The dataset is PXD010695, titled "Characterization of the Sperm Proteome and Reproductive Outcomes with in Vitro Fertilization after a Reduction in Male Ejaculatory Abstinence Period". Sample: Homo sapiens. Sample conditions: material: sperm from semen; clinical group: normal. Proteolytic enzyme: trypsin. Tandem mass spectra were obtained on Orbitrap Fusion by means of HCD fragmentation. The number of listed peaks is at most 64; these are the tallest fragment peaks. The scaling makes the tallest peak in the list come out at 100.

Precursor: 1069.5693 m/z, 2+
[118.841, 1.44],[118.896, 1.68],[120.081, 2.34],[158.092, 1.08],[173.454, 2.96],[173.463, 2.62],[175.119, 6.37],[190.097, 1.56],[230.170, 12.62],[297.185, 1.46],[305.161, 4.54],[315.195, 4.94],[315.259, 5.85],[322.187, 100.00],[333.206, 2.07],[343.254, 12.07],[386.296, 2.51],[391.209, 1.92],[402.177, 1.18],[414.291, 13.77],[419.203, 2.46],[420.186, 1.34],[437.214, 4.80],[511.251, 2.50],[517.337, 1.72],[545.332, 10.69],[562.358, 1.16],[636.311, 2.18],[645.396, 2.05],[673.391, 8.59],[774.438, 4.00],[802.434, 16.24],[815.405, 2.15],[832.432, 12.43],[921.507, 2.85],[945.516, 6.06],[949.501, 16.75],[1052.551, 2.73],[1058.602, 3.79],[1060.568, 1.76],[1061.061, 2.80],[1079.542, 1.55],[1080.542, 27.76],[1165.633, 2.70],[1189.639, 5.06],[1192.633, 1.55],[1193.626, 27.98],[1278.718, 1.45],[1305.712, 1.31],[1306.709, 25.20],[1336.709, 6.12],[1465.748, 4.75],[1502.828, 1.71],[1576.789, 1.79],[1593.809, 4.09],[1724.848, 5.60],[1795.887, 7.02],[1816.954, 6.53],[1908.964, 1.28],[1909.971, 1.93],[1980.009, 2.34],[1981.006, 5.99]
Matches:
  [TMT6plex]-LAMQEFMILPVGAAN[Deamidated]FR | near certain
Mods: a TMT 6/10/11-plex tag on the N-terminus and deamidation on N15 | Formula: C95[13C]4H157N22[15N]O25S2 | Error: -1.2 ppm | Explained intensity: 91% | Backbone bonds with an ion: 13 of 16 | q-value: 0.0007 | Observed mass: 2137.124 Da
Peak assignments: 175.119: y1+; 322.187: y2+; 437.214: y3+; 636.311: y6+; 832.432: y8+; 945.516: y9+; 1058.602: y10+; 1189.639: y11+; 1336.709: y12+; 1465.748: y13+; 1593.809: y14+; 1724.848: y15+; 1795.887: y16+; 343.254: b1+; 414.291: b2+; 545.332: b3+; 673.391: b4+; 802.434: b5+; 949.501: b6+; 1080.542: b7+; 1193.626: b8+; 1306.709: b9+; 1502.828: b11+; 1816.954: b15+; 158.092: y1-NH3+; 305.161: y2-NH3+; 419.203: y3-H2O+; 420.186: y3-NH3+; 815.405: y8-NH3+; 1576.789: y14-NH3+; 315.259: a1+; 386.296: a2+; 517.337: a3+; 645.396: a4+; 774.438: a5+; 921.507: a6+; 1052.551: a7+; 1165.633: a8+; 1278.718: a9+; 1060.568: prec-H2O++; 1061.061: prec-NH3++; 511.251: internal-PVGAAN[Deamidated]; 120.081: imm(F); 230.170: cleaved tag